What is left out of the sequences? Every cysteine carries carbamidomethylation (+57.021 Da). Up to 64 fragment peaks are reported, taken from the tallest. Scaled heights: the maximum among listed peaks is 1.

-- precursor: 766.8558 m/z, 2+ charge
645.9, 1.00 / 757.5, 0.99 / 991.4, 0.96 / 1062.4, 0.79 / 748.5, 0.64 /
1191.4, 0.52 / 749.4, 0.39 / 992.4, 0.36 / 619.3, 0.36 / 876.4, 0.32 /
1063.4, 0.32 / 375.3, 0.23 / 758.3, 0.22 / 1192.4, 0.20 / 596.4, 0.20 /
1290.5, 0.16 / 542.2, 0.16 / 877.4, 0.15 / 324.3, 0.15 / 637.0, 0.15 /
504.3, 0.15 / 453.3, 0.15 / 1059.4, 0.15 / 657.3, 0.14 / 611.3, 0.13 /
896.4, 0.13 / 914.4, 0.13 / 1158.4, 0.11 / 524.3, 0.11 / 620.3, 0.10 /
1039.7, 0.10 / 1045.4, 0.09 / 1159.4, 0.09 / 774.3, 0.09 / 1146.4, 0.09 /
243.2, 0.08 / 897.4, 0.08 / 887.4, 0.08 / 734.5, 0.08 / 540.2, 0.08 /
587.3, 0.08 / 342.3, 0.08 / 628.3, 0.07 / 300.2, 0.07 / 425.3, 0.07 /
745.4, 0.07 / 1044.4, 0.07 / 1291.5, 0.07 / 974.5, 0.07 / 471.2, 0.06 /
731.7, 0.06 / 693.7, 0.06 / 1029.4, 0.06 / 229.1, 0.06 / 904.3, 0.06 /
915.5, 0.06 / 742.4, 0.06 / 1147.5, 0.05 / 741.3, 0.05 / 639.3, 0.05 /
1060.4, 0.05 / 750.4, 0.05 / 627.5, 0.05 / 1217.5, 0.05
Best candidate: EIVEADQEDESLR
Certainty: secure, 99%
Other candidates: none close
Monoisotopic mass: 1531.7002 Da
Precursor error: -2.1 ppm
Explained intensity: 84%
Bond coverage: 9 of 12
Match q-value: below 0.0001
Neutral mass: 1531.697 Da
Residues whose order the peaks leave open: E1-I2, S11-R13
Peak assignments:
645.9  y11++
757.5  precursor-H2O++
991.4  y8
1062.4  y9
748.5  y6
1191.4  y10
749.4  y6 isotope
992.4  y8 isotope
619.3  y5
876.4  y7
1063.4  y9 isotope
375.3  y3
1192.4  y10 isotope
596.4  y10++
1290.5  y11
542.2  b5
877.4  y7 isotope
324.3  b3-H2O
637.0  y11-H2O++
504.3  y4
453.3  b4-H2O
657.3  b6
896.4  b8-H2O
914.4  b8
1158.4  b10
524.3  b5-H2O
620.3  y5 isotope
1045.4  y9-NH3
1159.4  b10 isotope
243.2  b2
587.3  y10-H2O++
342.3  b3
1044.4  y9-H2O
1291.5  y11 isotope
974.5  y8-NH3
471.2  b4
1029.4  b9
915.5  b8 isotope
639.3  b6-H2O
1217.5  a11

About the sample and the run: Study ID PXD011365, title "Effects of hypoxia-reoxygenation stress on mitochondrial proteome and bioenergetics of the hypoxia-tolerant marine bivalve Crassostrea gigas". The sample is from Magallana gigas. Conditions of this sample: material: gill mitochondria; extract: phosphoprotein-enriched mitochondrial proteins. Peptides were produced with trypsin as the protease. Fragments were measured at unit resolution, so match them within 0.5 m/z.